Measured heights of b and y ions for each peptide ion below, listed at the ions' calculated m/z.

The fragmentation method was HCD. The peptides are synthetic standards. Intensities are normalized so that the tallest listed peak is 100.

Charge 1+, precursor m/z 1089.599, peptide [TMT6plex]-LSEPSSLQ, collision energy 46
(343.254,100) <b1>
(430.286,63) <b2>
(559.329,24) <b3>
(147.076,21) <y1>
(656.382,6) <b4>
(260.160,5) <y2>
(743.414,2) <b5>

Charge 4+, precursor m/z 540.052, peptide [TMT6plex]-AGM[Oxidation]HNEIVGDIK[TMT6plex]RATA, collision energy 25
(443.208,100) <b6++>
(580.353,100) <y9++>
(378.687,67) <b5++>
(444.795,67) <y6++>
(636.896,67) <y10++>
(701.417,67) <y11++>
(321.665,33) <b4++>
(499.750,33) <b7++>
(530.819,33) <y8++>
(758.438,33) <y12++>

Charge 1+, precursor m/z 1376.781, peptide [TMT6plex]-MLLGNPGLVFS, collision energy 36
(474.295,100) <b2>
(758.443,96) <b5>
(361.211,92) <b1>
(644.400,68) <b4>
(587.379,60) <b3>
(912.517,42) <b7>
(1025.602,25) <b8>
(619.345,8) <y6>
(855.496,8) <b6>
(1124.670,8) <b9>
(253.118,4) <y2>

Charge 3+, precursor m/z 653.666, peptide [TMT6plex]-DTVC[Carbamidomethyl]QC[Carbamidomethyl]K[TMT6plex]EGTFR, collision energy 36
(807.900,100) <y11++>
(175.119,97) <y1>
(545.313,66) <b3>
(345.197,62) <b1>
(480.257,62) <y4>
(740.370,62) <b8++>
(892.939,59) <b11++>
(446.245,41) <b2>
(675.849,34) <b7++>
(705.344,31) <b4>
(819.405,31) <b10++>
(707.842,28) <y9++>
(768.881,28) <b9++>
(609.299,19) <y5>
(322.187,16) <y2>
(757.376,16) <y10++>
(833.402,16) <b5>
(483.782,9) <y6++>
(993.433,9) <b6>
(1414.677,9) <y9>
(563.797,6) <y7++>
(627.827,6) <y8++>
(423.235,3) <y3>

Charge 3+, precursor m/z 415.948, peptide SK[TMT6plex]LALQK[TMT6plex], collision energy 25
(504.334,100) <y2>
(558.381,72) <b3>
(629.418,64) <b4>
(617.418,63) <y3>
(445.297,61) <b2>
(376.276,54) <y1>
(309.213,16) <y3++>
(252.671,12) <y2++>
(315.213,12) <b4++>
(688.456,10) <y4>
(742.502,10) <b5>
(279.694,7) <b3++>
(371.755,5) <b5++>
(344.731,2) <y4++>

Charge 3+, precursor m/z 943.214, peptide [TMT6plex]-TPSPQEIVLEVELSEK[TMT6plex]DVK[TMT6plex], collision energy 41
(331.218,100) <b1>
(376.276,93) <y1>
(869.457,87) <b6>
(475.344,77) <y2>
(515.303,77) <b3>
(982.541,35) <b7>
(740.414,23) <b5>
(1081.609,23) <b8>
(1163.704,23) <y6>
(947.629,17) <y4>
(1194.693,17) <b9>
(874.016,16) <y11++>
(1323.736,14) <b10>
(1276.788,13) <y7>
(590.371,12) <y3>
(1504.899,12) <y9>
(638.897,10) <y7++>
(1405.830,10) <y8>
(817.474,9) <y10++>
(582.355,8) <y6++>

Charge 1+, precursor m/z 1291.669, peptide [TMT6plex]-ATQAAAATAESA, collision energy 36
(672.388,100) <b5>
(601.351,92) <b4>
(743.425,81) <b6>
(530.314,72) <b3>
(814.462,43) <b7>
(301.207,31) <b1>
(402.255,30) <b2>
(915.510,22) <b8>
(986.547,7) <b9>
(1115.589,7) <b10>
(1202.621,2) <b11>
(177.087,1) <y2>